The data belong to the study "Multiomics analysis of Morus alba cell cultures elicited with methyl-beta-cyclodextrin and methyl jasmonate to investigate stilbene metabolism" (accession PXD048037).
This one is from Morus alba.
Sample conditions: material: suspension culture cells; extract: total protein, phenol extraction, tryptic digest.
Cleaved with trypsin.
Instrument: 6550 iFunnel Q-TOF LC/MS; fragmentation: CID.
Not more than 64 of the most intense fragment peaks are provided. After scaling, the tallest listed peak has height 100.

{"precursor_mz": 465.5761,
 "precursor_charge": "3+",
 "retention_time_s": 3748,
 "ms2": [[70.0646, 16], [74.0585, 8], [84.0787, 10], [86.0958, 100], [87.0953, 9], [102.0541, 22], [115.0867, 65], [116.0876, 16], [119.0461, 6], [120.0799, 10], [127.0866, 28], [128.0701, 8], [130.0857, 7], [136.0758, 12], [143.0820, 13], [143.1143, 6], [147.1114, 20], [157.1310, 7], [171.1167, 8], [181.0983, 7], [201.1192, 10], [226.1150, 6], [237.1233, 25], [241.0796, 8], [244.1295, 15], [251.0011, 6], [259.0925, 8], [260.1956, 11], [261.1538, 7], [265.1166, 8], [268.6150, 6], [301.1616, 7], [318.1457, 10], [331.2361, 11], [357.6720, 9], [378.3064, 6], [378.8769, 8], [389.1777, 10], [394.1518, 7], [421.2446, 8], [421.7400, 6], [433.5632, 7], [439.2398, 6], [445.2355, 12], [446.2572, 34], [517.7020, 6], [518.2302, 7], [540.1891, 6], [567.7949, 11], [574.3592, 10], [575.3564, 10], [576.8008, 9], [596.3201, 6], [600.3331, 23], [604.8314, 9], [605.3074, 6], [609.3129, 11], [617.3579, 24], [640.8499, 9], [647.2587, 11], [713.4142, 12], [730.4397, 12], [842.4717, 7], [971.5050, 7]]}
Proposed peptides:
1) AATYEEIK[+43.0058]DAIK	0.90
Formula: C61H99N15O22; Monoisotopic mass: 1393.7089 Da; Cleavages seen: 8 of 11; Observed mass: 1393.706 Da; Stretches of unproven order: Y4-E6
Annotation: 147.11 [y1], 74.06 [y1 2+], 260.20 [y2], 331.24 [y3], 446.26 [y4], 617.36 [y5], 730.44 [y6], 143.08 [b2], 244.13 [b3], 130.09 [y1-NH3], 600.33 [y5-NH3], 713.41 [y6-NH3], 842.47 [y7-NH3], 421.24 [y7-H2O 2+], 421.74 [y7-NH3 2+], 971.51 [y8-NH3], 567.79 [y9-NH3 2+], 226.12 [b3-H2O], 389.18 [b4-H2O], 518.23 [b5-H2O], 647.26 [b6-H2O], 115.09 [a2], 237.12 [int TY-CO], 241.08 [int EE-H2O], 259.09 [int EE], 265.12 [int TY], 86.10 [imm(L/I)], 102.05 [imm(E)], 136.08 [imm(Y)]